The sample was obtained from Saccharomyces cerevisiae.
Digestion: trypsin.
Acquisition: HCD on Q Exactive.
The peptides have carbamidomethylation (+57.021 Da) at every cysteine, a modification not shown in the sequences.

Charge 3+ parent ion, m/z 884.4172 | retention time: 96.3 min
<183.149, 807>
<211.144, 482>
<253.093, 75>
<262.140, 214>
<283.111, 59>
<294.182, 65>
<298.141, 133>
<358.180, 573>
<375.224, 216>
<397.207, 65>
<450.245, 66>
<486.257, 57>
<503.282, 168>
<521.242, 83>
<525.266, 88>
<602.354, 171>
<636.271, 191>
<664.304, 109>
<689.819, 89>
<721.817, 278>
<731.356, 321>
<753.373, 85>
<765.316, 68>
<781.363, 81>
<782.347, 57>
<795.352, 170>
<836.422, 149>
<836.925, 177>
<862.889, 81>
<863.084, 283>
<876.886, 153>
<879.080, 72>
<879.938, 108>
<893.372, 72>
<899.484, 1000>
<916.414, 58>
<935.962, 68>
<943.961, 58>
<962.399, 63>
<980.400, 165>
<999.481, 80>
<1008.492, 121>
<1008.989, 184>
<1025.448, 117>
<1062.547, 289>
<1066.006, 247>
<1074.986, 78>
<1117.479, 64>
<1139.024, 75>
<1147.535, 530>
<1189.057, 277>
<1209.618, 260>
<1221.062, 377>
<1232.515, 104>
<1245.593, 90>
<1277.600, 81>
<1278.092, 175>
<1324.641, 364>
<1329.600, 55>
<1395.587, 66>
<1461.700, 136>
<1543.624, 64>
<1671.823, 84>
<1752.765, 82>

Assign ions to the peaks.
262.14: y2 +DK
375.22: y3 +L
503.28: y4 +Q
602.35: y5 +V
899.48: y8 +PAE
450.25: y8²⁺
1062.55: y9 +Y
1209.62: y10 +F
1324.64: y11 +D
1461.70: y12 +H
731.36: y12²⁺
1671.82: y14 +PI
836.42: y14²⁺
879.94: y15²⁺ +S
943.96: y16²⁺ +Q
1008.49: y17²⁺ +E
1066.01: y18²⁺ +D
1147.54: y19²⁺ +Y
1221.06: y20²⁺ +M[+15.9949]
1277.60: y21²⁺ +L
211.14: b2 +PL
358.18: b3 +M[+15.9949]
521.24: b4 +Y
636.27: b5 +D
765.32: b6 +E
893.37: b7 +Q
980.40: b8 +S
664.30: b11²⁺ +PIH
721.82: b12²⁺ +D
795.35: b13²⁺ +F
1752.77: b14 +Y
876.89: b14²⁺
1025.45: b17²⁺ +PAE
1074.99: b18²⁺ +V
1139.02: b19²⁺ +Q
486.26: y4-NH3
999.48: y17-H2O²⁺
1189.06: y20-CH4SO²⁺
1245.59: y21-CH4SO²⁺
294.18: b3-CH4SO
962.40: b8-H2O
916.41: b15-H2O²⁺
183.15: a2
863.08: prec-CH4SO³⁺
253.09: int HD
298.14: int PAE
397.21: int PAEV
525.27: int PAEVQ
836.93: y14²⁺+i
1008.99: y17²⁺+i
1278.09: y21²⁺+i

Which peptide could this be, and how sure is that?
PLM[+15.9949]YDEQSPIHDFYPAEVQLDK
P(correct): 0.99

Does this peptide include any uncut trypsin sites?
It has none.